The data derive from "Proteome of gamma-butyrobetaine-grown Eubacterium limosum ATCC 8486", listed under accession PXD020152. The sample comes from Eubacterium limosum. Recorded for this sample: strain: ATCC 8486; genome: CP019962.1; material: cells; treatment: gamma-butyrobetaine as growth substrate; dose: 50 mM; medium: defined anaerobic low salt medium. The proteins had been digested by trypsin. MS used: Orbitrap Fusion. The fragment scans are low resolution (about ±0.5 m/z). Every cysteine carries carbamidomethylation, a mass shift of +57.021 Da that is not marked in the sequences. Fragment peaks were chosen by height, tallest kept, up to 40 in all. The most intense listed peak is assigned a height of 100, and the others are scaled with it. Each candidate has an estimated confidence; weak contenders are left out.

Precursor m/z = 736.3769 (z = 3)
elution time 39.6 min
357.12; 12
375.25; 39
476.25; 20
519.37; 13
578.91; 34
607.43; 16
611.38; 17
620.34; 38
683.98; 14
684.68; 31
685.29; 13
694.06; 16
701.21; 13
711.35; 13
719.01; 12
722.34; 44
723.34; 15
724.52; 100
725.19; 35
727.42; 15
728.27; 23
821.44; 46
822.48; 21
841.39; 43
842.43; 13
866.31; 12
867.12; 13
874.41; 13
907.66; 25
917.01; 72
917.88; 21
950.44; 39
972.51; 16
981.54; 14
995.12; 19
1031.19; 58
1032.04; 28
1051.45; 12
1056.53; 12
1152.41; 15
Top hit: SNLENAVITLTTEVDMTEVK, 0.99
Mods: none; Chemical formula: C93H159N23O36S; Theoretical neutral mass: 2206.1039 Da; Precursor error: +2.3 ppm; Bonds covered: 12 of 19; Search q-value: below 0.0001; Order not fixed by the main ion series: S1-V7, T9-L10
Identified fragments: 917.01 is b17 2+, 1031.19 is b19 2+, 821.44 is y7, 722.34 is y6, 841.39 is b8, 950.44 is y8, 375.25 is y3, 620.34 is b12-H2O 2+, 578.91 is b11 2+, 728.27 is b7, 822.48 is y7 isotope, 476.25 is y4, 694.06 is b13 2+, 972.51 is b18-H2O 2+, 607.43 is y5, 723.34 is y6 isotope, 1152.41 is y10, 981.54 is b18 2+, 683.98 is y12 2+, 519.37 is b10-H2O 2+, 711.35 is b7-NH3, 842.43 is b8 isotope, 357.12 is y3-H2O, 1051.45 is y9, 866.31 is b16 2+